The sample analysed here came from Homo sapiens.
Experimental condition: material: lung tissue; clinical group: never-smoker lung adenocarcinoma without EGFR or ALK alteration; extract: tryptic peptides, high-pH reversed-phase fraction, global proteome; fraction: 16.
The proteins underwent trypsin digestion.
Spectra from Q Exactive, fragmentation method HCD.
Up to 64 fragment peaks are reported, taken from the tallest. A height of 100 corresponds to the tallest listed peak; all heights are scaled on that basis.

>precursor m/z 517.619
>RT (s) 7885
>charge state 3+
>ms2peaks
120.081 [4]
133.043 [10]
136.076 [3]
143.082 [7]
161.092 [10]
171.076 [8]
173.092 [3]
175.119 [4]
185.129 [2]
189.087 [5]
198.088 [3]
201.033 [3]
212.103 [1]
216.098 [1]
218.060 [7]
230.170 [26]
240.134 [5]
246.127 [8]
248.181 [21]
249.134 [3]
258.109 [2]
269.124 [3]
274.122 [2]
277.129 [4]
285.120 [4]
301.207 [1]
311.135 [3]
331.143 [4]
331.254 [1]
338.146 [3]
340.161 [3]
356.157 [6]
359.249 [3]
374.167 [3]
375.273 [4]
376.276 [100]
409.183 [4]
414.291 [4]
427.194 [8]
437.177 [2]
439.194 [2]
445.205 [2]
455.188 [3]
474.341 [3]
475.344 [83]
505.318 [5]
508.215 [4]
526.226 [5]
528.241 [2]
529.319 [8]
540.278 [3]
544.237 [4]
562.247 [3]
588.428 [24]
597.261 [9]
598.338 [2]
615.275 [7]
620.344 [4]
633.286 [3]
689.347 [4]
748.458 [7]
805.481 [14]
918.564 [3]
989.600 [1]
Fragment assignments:
376.276,y1 +K[TMT6plex]
475.344,y2 +V
588.428,y3 +L
748.458,y4 +C[Carbamidomethyl]
805.481,y5 +G
918.564,y6 +L
989.600,y7 +A
189.087,b2 +ST
562.247,b7
633.286,b8 +A
359.249,y1-NH3
171.076,b2-H2O
258.109,b3-H2O
544.237,b7-H2O
615.275,b8-H2O
161.092,a2
143.082,internal AA
173.092,internal TA
185.129,internal AL
198.088,internal GGT-H2O
216.098,internal GGT
218.060,internal GC[Carbamidomethyl]
246.127,internal C[Carbamidomethyl]L-CO
274.122,internal C[Carbamidomethyl]L
331.143,internal LGC[Carbamidomethyl]
133.043,C(cam) immonium
230.170,intact tag
Candidate: STSGGTAALGC[Carbamidomethyl]LVK[TMT6plex] (0.99)
PTMs: carbamidomethylation on C11 and a TMT 6/10/11-plex tag on K14
Molecular formula: C62[13C]4H116N17[15N]O22S
Theoretical neutral mass: 1549.8337 Da
Intensity explained: 70%
Bond coverage: 8 of 13
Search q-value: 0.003
Order not shown by the fragments: S1-T2, S3-A7